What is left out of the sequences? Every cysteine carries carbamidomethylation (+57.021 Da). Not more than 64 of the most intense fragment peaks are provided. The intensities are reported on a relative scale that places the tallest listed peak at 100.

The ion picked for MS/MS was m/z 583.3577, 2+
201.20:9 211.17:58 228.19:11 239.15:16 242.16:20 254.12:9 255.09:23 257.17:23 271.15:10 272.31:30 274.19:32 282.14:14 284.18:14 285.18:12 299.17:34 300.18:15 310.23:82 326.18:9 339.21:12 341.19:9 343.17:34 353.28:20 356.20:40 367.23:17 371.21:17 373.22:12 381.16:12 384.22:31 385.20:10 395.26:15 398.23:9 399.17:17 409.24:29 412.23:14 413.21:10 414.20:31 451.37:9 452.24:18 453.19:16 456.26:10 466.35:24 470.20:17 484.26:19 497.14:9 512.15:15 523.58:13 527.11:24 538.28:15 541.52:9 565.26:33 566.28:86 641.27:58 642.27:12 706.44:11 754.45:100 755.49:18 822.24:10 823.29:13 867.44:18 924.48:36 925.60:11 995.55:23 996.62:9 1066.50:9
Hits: {"GLAGIINLAAPR": "almost certain, 99%"}
Precursor error: +2.5 ppm
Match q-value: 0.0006
Protein: Asparagine synthetase [glutamine-hydrolyzing] 2 (asnH, P42113)
Fragment ions:
754.45,y7
641.27,y6
924.48,y9
343.17,y3
299.17,b4
384.22,a5
414.20,y4
272.31,y2
255.09,y2-NH3
995.55,y10
242.16,b3
867.44,y8
755.49,y7 isotope
412.23,b5
642.27,y6 isotope
925.60,y9 isotope
271.15,a4
996.62,y10 isotope
254.12,y2-H2O
326.18,y3-NH3

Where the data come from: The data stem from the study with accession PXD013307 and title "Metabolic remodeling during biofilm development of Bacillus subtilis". The sample originates from Bacillus subtilis subsp. subtilis NCIB 3610 = ATCC 6051 = DSM 10. Sample conditions: strain: NCIB 3610; material: pellicle biofilm cells; time: 28 h. Cleavage enzyme: trypsin. Fragmentation used: HCD. Fragment tolerance: 0.5 m/z.